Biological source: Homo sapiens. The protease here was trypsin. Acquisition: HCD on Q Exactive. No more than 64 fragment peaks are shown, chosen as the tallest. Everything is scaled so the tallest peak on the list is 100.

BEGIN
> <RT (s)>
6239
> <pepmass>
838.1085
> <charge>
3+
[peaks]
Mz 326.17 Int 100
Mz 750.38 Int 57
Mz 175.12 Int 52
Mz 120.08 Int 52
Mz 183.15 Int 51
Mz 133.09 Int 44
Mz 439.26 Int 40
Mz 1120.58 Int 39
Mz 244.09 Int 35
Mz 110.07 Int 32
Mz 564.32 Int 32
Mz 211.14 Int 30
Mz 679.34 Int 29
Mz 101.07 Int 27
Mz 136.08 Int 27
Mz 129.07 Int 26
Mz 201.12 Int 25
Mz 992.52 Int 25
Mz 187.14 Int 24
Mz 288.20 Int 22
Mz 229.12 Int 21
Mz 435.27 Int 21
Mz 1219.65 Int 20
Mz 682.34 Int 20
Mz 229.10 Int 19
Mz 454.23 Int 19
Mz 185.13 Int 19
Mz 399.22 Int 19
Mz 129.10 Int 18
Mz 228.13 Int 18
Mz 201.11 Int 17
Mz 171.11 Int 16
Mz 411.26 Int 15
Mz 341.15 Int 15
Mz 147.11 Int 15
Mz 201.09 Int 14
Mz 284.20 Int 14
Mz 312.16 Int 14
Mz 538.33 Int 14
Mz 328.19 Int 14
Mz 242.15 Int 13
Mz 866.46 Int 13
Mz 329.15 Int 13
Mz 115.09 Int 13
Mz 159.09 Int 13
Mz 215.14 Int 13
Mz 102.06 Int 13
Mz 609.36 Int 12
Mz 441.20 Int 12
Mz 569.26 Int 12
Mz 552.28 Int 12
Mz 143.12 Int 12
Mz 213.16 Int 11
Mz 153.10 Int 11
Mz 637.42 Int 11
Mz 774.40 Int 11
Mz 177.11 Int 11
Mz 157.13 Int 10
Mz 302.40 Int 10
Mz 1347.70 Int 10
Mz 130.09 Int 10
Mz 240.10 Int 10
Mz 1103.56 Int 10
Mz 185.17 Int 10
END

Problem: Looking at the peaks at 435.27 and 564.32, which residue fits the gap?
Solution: The residue matching the gap of 129.05 is glutamate (E), residue mass 129.04.

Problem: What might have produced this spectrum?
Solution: AGDPLDLVALAEQVQK[GG]ADEFIR
Reliability: 99%

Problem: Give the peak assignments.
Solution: {"a2": 101.07, "imm(E)": 102.06, "imm(F)": 120.08, "b2": 129.07, "int(VA-28)": 143.12, "int(AL-28)": 157.13, "int(VA)": 171.11, "y1": 175.12, "int(PL-28)": 183.15, "int(AL)": 185.13, "int(LV-28)": 185.17, "int(AE)": 201.09, "int(LD-28)": 201.12, "int(PL)": 211.14, "int(LV)": 213.16, "int(QV)": 228.13, "int(LD)": 229.12, "b3": 244.09, "int(LVA)": 284.20, "y2": 288.20, "int(DPL)": 326.17, "int(DLV)": 328.19, "int(AEQ)": 329.15, "b4": 341.15, "int(DLVA)": 399.22, "y3": 435.27, "int(PLDL)": 439.26, "int(DPLD)": 441.20, "b5": 454.23, "int(PLDLV)": 538.33, "y8-17(2+)": 552.28, "y4": 564.32, "b6": 569.26, "int(PLDLVA)": 609.36, "y5": 679.34, "b7": 682.34, "y6": 750.38, "y12(2+)": 774.40, "y14(2+)": 866.46, "y7": 992.52, "y8": 1120.58, "y9": 1219.65, "y10": 1347.70}